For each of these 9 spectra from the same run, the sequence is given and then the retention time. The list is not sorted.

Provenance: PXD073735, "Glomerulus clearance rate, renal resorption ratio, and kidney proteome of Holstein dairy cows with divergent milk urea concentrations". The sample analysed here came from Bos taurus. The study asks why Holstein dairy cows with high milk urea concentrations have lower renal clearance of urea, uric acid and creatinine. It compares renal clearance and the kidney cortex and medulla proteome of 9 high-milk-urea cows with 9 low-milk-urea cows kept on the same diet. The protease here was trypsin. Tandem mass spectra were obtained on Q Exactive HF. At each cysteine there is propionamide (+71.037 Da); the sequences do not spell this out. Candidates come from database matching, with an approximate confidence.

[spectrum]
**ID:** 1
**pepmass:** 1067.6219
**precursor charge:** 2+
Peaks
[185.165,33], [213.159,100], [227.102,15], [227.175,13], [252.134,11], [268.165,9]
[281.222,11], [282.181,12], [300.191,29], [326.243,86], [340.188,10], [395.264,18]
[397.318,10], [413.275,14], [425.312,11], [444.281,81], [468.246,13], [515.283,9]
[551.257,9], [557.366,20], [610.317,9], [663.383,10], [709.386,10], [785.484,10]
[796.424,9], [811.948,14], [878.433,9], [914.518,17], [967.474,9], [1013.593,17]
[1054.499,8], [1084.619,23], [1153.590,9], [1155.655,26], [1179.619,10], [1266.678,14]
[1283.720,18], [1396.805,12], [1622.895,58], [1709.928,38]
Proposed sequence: VLLVSPELQAAVEEVLPSLK (prob. 0.99)
Interpreted peaks: y4 (444.281), y5 (557.366), y8 (914.518), y9 (1013.593), y10 (1084.619), y11 (1155.655), y12 (1283.720), y13 (1396.805), y15 (1622.895), y15^2 (811.948), y16 (1709.928), b2 (213.159), b3 (326.243), b4 (425.312), a2 (185.165), a4 (397.318), internal-PE (227.102), internal-LL (227.175), internal-LVS-H2O (282.181), internal-LVS (300.191), internal-PEL (340.188), internal-LLVS (413.275), internal-PELQ (468.246), internal-PELQAA (610.317)
RT (min): 86.6

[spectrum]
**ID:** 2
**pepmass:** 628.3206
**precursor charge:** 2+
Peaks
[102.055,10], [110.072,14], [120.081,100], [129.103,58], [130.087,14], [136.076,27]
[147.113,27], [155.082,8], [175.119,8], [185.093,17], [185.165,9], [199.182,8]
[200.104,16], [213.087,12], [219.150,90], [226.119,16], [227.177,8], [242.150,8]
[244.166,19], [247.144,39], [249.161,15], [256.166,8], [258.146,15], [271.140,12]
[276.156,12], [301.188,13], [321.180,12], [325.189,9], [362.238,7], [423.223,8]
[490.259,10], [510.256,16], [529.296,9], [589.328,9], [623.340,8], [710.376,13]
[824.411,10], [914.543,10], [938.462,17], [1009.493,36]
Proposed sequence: VFANNSLSFEK (prob. 0.99)
Interpreted peaks: y1 (147.113), y2 (276.156), y3 (423.223), y4 (510.256), y5 (623.340), y6 (710.376), y7 (824.411), y8 (938.462), y9 (1009.493), b2 (247.144), y1-H2O (129.103), y1-NH3 (130.087), y2-H2O (258.146), a2 (219.150), imm(E) (102.055), imm(F) (120.081)
RT (min): 46.8

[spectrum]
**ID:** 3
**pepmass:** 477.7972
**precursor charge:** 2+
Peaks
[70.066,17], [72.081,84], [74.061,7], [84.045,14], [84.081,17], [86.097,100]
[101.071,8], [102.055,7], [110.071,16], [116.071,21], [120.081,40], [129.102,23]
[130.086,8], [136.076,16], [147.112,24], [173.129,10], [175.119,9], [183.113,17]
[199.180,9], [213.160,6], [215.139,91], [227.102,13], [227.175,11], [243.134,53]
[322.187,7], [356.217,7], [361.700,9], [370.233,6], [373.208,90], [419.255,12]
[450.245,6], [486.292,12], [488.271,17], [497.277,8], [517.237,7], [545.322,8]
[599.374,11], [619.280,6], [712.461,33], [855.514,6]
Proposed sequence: LELILEPK (prob. 0.98)
Interpreted peaks: y1 (147.112), y3 (373.208), y4 (486.292), y5 (599.374), y6 (712.461), b2 (243.134), b3 (356.217), y1-H2O (129.102), y1-NH3 (130.086), a2 (215.139), internal-LI-CO (199.180), internal-EP (227.102), internal-LI (227.175), imm(P) (70.066), imm(E-H2O) (84.045), imm(K-NH3) (84.081), imm(L/I) (86.097), imm(E) (102.055)
RT (min): 57.8

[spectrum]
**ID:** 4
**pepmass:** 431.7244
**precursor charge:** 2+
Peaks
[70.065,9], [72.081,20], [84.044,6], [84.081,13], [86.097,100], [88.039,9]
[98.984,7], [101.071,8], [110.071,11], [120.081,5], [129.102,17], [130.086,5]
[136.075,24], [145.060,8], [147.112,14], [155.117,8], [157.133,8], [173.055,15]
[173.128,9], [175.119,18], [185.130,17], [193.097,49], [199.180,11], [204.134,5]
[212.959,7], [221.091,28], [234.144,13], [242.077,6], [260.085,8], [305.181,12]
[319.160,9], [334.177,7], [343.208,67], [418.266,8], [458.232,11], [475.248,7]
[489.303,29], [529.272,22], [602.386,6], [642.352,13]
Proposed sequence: GYLADPAR (prob. 0.99)
Interpreted peaks: y1 (175.119), y3 (343.208), y4 (458.232), y5 (529.272), y6 (642.352), b2 (221.091), b3 (334.177), a2 (193.097), internal-LA-CO (157.133), internal-LA (185.130), imm(P) (70.065), imm(L/I) (86.097), imm(D) (88.039), imm(Y) (136.075)
RT (min): 27.5

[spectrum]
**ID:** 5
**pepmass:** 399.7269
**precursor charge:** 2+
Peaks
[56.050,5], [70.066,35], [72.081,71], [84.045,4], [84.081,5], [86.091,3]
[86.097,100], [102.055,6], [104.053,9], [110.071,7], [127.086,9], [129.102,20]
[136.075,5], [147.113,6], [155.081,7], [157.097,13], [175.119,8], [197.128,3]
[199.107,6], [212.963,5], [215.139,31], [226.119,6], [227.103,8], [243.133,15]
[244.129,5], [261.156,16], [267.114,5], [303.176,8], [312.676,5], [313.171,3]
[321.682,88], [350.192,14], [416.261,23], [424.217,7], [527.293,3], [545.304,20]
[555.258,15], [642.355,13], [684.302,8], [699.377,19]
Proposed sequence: VGPELQR (prob. 0.99)
Interpreted peaks: y1 (175.119), y2 (303.176), y3 (416.261), y4 (545.304), y5 (642.355), y5^2 (321.682), y6 (699.377), y6^2 (350.192), b2 (157.097), y4-H2O (527.293), y5-H2O^2 (312.676), y5-NH3^2 (313.171), a2 (129.102), internal-GP-CO (127.086), internal-GP (155.081), internal-PE-CO (199.107), internal-EL-CO (215.139), internal-PE (227.103), internal-EL (243.133), imm(P) (70.066), imm(V) (72.081), imm(E-H2O) (84.045), imm(L/I) (86.097), imm(E) (102.055)
RT (min): 23.4

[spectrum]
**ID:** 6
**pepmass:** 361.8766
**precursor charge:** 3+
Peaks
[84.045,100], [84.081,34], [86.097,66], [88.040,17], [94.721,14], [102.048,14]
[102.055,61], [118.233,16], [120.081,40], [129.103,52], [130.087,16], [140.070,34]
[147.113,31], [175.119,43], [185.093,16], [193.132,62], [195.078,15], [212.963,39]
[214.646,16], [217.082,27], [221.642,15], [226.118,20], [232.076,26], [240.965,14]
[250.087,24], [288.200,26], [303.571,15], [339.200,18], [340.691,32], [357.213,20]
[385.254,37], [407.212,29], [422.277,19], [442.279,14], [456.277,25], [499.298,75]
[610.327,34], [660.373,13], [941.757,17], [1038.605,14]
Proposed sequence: DKIVEGGPLR (prob. 0.99)
Interpreted peaks: y1 (175.119), y2 (288.200), y3 (385.254), y3^2 (193.132), y4 (442.279), y4^2 (221.642), y5 (499.298), b3 (357.213), b4 (456.277), y6-H2O (610.327), b2-H2O (226.118), b3-H2O (339.200), a1 (88.040), imm(E-H2O) (84.045), imm(K-NH3) (84.081), imm(L/I) (86.097), imm(E) (102.055)
RT (min): 29.7

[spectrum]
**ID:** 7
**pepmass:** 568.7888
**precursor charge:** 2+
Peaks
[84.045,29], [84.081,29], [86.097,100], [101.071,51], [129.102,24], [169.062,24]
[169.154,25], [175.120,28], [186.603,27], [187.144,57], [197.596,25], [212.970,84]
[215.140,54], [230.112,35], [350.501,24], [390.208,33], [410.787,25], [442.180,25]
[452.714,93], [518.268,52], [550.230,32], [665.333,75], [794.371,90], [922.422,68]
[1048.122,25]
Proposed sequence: LTQEFQNTR (prob. 0.99)
Interpreted peaks: y1 (175.120), y3 (390.208), y4 (518.268), y5 (665.333), y6 (794.371), y7 (922.422), b2 (215.140), y7-H2O^2 (452.714), a2 (187.144), internal-TQ (230.112), imm(E-H2O) (84.045), imm(L/I) (86.097), imm(Q) (101.071)
RT (min): 23.0

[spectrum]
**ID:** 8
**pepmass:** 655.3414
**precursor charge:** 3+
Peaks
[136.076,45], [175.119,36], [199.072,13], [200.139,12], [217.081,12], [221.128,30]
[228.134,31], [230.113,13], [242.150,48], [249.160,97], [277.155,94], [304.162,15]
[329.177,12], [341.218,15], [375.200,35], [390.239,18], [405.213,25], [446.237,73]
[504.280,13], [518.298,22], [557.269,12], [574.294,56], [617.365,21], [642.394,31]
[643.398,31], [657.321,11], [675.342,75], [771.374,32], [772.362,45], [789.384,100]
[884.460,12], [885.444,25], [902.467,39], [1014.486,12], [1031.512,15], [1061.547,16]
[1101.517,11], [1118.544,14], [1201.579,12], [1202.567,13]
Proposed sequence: IYLQVQTSELNTQAAER (prob. 0.99)
Interpreted peaks: y1 (175.119), y2 (304.162), y3 (375.200), y4 (446.237), y5 (574.294), y6 (675.342), y7 (789.384), y8 (902.467), y9 (1031.512), y10 (1118.544), b2 (277.155), b3 (390.239), b4 (518.298), b5 (617.365), y5-NH3 (557.269), y7-H2O (771.374), y7-NH3 (772.362), y8-H2O (884.460), y8-NH3 (885.444), y9-NH3 (1014.486), y10-NH3 (1101.517), y11-H2O (1201.579), y11-NH3 (1202.567), a2 (249.160), internal-SE-H2O (199.072), internal-QV-CO (200.139), internal-SE (217.081), internal-QV (228.134), internal-QT (230.113), internal-LQ (242.150), internal-LQV (341.218), internal-YLQ (405.213), internal-YLQV (504.280), imm(Y) (136.076)
RT (min): 55.5

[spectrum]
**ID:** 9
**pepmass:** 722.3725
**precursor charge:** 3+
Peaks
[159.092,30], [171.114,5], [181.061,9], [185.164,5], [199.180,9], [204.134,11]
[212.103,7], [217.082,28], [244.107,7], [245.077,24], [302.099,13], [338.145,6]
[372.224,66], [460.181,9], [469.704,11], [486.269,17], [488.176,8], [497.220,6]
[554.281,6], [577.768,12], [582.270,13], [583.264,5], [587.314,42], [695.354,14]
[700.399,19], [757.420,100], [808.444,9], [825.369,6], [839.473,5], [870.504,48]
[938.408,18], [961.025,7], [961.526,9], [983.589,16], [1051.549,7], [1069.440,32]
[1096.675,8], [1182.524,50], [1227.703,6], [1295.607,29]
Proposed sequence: DEGWLAEHMLILGITNPAGK (prob. 0.99)
Interpreted peaks: y2 (204.134), y4 (372.224), y5 (486.269), y6 (587.314), y7 (700.399), y8 (757.420), y9 (870.504), y10 (983.589), y11 (1096.675), y12 (1227.703), y16^2 (839.473), y18^2 (961.025), b2 (245.077), b3 (302.099), b4 (488.176), b8 (938.408), b8^2 (469.704), b9 (1069.440), b10 (1182.524), b11 (1295.607), a2 (217.082), a4 (460.181), internal-LG (171.114), internal-NP (212.103), internal-GW (244.107), internal-AEH (338.145), imm(W) (159.092), y18^2 iso1 (961.526)
RT (min): 82.6